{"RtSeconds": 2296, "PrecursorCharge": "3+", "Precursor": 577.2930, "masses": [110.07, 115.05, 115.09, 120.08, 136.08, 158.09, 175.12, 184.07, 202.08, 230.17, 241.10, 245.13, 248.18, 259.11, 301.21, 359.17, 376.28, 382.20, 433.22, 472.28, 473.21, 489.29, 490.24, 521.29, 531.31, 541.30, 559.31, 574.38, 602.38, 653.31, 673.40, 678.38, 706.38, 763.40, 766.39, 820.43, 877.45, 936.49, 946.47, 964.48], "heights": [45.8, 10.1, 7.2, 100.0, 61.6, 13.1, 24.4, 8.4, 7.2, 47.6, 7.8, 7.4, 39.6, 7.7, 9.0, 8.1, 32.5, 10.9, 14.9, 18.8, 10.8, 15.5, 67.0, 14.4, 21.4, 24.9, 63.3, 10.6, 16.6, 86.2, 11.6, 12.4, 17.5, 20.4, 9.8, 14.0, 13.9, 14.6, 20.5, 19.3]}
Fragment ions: y1 = 175.12 | y5 = 433.22 | y6 = 490.24 | y7 = 653.31 | y8 = 766.39 | b1 = 301.21 | b4 = 472.28 | b5 = 559.31 | b6 = 706.38 | b7 = 763.40 | b8 = 820.43 | b9 = 877.45 | b10 = 964.48 | y1-NH3 = 158.09 | y2-NH3 = 245.13 | y4-NH3 = 359.17 | y6-NH3 = 473.21 | b5-H2O = 541.30 | b10-H2O = 946.47 | a5 = 531.31 | a6 = 678.38 | a10 = 936.49 | int. GG = 115.05 | int. GGS-H2O = 184.07 | int. GGS = 202.08 | int. GGGS = 259.11 | imm(F) = 120.08 | imm(Y) = 136.08 | whole tag = 230.17
Proposed peptide: [TMT6plex]-AGGGSFGGGSLYGGGGSR
Match confidence: 99%
Next best: none close
PTMs: a TMT 6/10/11-plex tag on the N-terminus
Formula: C70[13C]4H113N22[15N]O25
Mass error: +10.9 ppm
Matched intensity: 78%
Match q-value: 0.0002
Neutral mass: 1728.857 Da
Order not shown by the fragments: G14-S17

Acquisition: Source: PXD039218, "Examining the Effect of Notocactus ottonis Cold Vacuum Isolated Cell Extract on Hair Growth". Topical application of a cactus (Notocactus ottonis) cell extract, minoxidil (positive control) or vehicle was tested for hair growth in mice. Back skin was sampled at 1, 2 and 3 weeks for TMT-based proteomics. The sample: organism: Mus musculus; material: skin; treatment: vehicle (propylene glycol, ethanol, water); time: 1 week; fraction: 4. Protein cleavage by trypsin. Precursors were fragmented using HCD; instrument: Q Exactive.